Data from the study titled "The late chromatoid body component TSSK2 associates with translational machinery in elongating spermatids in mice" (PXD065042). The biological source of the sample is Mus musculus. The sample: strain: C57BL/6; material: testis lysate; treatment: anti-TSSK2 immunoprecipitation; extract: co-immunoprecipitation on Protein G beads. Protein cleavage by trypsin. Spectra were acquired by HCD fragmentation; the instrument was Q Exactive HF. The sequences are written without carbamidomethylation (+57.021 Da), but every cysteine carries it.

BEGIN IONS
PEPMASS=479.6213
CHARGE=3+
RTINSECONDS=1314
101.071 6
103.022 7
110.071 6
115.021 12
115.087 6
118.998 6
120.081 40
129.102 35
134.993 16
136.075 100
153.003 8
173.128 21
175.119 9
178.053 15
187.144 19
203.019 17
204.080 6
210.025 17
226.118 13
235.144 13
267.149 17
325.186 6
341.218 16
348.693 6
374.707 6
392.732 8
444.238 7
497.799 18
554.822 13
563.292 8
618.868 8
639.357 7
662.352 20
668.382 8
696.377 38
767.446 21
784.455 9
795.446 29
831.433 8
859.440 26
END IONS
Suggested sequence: SLKNPIPLWGRR
Estimated probability: 90%
Other contenders: none
Mods: none | Molecular formula: C66H109N21O15 | Precursor error: +0.6 ppm | Protein match: Serine/threonine-protein kinase 31 (Stk31, Q99MW1) | Protein positions: 235-246 | Protein's organism: Mus musculus | Measured neutral mass: 1435.842 Da | Order not shown by the fragments: S1-L2, P5-I6, P7-R11
Ion assignments: a2+ 173.13; y8++ 497.80; y9++ 554.82; y6+ 784.46; y1+ 175.12; y10++ 618.87; y6++ 392.73